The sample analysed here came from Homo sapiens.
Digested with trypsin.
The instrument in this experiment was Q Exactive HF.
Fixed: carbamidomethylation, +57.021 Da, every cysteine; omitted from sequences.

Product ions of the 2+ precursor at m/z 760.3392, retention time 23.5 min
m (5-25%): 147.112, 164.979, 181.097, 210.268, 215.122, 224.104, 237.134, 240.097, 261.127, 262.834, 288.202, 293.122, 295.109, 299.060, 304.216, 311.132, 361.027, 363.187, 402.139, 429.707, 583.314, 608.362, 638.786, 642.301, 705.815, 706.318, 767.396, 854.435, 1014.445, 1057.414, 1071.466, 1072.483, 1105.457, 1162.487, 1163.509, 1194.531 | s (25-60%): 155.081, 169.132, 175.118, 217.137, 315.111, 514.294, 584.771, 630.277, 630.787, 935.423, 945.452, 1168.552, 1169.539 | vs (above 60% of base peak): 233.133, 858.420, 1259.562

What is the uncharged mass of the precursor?
Multiplying (m/z − 1.00728) by 2 gives a neutral mass of 1518.664 Da.

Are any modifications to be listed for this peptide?
Yes. To report: oxidation on M1.

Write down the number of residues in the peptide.
13 residues long.

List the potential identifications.
M[Oxidation]LPGCSPSCPLER
Estimated probability: 0.99

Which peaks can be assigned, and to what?
y1 = 175.118 | y4 = 514.294 | y7 = 858.420 | y7²⁺ = 429.707 | y8 = 945.452 | y9 = 1105.457 | y10 = 1162.487 | y11 = 1259.562 | y11²⁺ = 630.277 | b2 = 261.127 | a2 = 233.133 | internal PG = 155.081 | internal PGC = 315.111

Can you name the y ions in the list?
y1, y4, y7, y8, y9, y10 and y11.